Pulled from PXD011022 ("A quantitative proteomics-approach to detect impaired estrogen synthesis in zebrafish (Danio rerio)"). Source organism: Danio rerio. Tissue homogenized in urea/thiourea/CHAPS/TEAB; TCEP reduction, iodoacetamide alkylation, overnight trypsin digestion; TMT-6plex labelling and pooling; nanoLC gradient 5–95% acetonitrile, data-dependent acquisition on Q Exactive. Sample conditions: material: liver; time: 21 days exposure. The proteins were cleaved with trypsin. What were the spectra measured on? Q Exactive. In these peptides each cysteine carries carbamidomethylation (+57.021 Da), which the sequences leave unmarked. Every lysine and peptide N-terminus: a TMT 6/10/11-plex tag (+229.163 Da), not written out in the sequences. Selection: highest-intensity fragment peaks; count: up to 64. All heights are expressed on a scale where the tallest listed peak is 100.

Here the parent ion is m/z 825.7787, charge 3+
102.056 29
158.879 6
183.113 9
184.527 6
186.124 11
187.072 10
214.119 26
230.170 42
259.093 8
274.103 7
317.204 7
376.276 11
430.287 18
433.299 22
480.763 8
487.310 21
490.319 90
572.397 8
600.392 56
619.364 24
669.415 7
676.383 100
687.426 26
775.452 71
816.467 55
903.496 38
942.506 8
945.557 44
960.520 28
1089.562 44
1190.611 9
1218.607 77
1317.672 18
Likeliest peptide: SLGLSESGEEVNVGIVGEGGK
Match confidence: 99%
Other contenders: nothing close
Modified residues: only the fixed ones; Calculated monoisotopic mass: 2474.3270 Da; Precursor error: -5.1 ppm; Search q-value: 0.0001; From protein: Protein disulfide-isomerase A4 (pdia4, Q1ECX9); Location: 461-481; Observed mass: 2474.314 Da; Stretches of unproven order: N12-V13, G14-I15
Fragment ions: 102.056 (imm E), 186.124 (internal-VN-CO), 187.072 (internal-GE), 214.119 (internal-VN), 230.170 (cleaved tag), 259.093 (internal-EE), 274.103 (internal-ESG), 317.204 (b1), 376.276 (y1), 430.287 (b2), 433.299 (y2), 487.310 (b3), 490.319 (y3), 572.397 (a4), 600.392 (b4), 619.364 (y4), 669.415 (b5-H2O), 676.383 (y5), 687.426 (b5), 775.452 (y6), 816.467 (b6), 903.496 (b7), 942.506 (b8-H2O), 945.557 (y8), 960.520 (b8), 1089.562 (b9), 1190.611 (a10), 1218.607 (b10), 1317.672 (b11)